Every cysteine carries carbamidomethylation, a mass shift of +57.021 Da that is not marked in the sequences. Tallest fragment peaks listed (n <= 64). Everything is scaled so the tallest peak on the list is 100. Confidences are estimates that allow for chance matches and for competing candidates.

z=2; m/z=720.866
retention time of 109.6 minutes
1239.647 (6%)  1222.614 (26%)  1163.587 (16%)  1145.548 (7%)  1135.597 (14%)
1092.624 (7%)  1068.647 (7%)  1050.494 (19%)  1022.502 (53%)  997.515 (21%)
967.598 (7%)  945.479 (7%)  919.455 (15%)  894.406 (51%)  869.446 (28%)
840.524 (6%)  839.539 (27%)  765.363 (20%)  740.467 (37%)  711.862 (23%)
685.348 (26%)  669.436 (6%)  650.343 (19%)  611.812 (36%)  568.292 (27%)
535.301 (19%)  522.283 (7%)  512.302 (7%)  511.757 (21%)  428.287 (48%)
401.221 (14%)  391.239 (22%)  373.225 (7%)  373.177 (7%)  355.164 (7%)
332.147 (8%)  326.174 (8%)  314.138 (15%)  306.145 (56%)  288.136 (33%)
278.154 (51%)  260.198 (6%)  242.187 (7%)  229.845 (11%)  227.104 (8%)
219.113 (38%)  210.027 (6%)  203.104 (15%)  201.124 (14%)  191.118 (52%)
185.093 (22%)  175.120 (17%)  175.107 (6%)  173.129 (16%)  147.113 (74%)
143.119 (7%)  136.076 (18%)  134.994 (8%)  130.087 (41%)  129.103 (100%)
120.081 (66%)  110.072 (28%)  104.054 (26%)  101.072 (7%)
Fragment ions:
- 129.103: y(1)-H2O
- 147.113: y(1)
- 120.081: imm F
- 306.145: b(3)
- 1022.502: y(8)
- 191.118: a(2)
- 894.406: y(7)
- 278.154: y(2)
- 130.087: y(1)-NH3
- 219.113: b(2)
- 611.812: y(10)(2+)
- 288.136: b(3)-H2O
- 568.292: y(9)(2+)
- 685.348: y(11)(2+)
- 1222.614: y(10)
- 104.054: imm M
- 711.862: parent-H2O(2+)
- 391.239: y(3)
- 511.757: y(8)(2+)
- 765.363: y(6)
- 650.343: y(5)
- 1050.494: b(9)
- 173.129: int. SL-CO
- 1163.587: b(10)
- 919.455: b(8)
- 401.221: b(4)-H2O
- 1135.597: y(9)
- 201.124: int. SL
- 101.072: imm Q
- 373.225: y(3)-H2O
- 522.283: y(4)
- 242.187: int. LK
Best hit: AFSLKEDQMLMK, probability 0.99
Modifications: none | Calculated monoisotopic mass: 1439.7153 Da | Backbone bonds with an ion: 11 of 11 | Protein: Immunity-related GTPase family M protein 3 (Igtp, Q9DCE9) | Species: Mus musculus

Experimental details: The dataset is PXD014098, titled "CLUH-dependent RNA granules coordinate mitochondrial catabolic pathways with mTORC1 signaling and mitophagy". The sample was prepared from Mus musculus. The sample: material: primary hepatocytes; genotype: liver-specific Cluh knockout. The digest was prepared with trypsin. Data were collected with HCD fragmentation on Q Exactive.